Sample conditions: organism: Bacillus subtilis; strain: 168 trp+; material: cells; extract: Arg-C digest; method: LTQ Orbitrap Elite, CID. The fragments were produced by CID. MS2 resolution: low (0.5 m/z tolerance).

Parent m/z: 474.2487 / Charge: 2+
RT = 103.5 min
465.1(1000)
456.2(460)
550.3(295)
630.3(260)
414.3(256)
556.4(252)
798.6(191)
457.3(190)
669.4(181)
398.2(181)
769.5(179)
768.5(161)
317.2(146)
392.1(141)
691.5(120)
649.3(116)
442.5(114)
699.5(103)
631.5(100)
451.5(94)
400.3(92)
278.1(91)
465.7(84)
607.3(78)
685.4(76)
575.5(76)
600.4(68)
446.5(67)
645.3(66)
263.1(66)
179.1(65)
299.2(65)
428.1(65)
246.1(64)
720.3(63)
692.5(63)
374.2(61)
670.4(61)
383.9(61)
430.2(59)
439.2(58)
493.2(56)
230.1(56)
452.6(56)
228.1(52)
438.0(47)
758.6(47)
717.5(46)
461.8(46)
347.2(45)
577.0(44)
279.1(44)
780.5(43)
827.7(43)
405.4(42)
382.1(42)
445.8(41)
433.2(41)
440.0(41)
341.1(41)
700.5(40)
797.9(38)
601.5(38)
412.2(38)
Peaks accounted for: [(263.1, "y2"), (299.2, "b3"), (374.2, "y3-18"), (392.1, "y3"), (398.2, "b4"), (465.1, "prec-18^2"), (550.3, "y5"), (556.4, "b6"), (649.3, "y6"), (685.4, "b7"), (780.5, "b8-18"), (798.6, "b8")]
Putative peptide: GIQVGTEIM
Estimated confidence: 99%
Calculated mass: 946.4794 Da
Bond coverage: 5 of 8
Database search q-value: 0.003
Neutral mass: 946.483 Da
Termini: one end was not made by the enzyme